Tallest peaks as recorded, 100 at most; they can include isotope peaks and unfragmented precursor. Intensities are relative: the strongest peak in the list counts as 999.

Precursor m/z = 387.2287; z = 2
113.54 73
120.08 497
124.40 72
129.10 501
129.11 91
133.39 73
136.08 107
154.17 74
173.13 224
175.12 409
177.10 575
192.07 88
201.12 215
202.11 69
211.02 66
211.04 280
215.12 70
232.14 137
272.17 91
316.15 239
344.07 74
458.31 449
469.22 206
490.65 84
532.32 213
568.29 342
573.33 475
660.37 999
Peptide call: ISDLLGR
Match probability: 50%
Also possible: LSDILGR - 50%
Mass alone cannot separate the I and L versions.
Neutral mass: 772.443 Da
Peak labels, assuming the first:
m/z 129.11: R immonium
m/z 173.13: a2
m/z 175.12: y1
m/z 201.12: b2
m/z 215.12: y2-NH3
m/z 232.14: y2
m/z 316.15: b3
m/z 458.31: y4
m/z 573.33: y5
m/z 660.37: y6

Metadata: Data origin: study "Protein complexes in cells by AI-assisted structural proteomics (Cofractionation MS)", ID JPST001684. Taxon: Bacillus subtilis subsp. subtilis str. 168. Sample conditions: strain: 168. Protein digestion was performed with trypsin. Mass spectrometer: Q Exactive.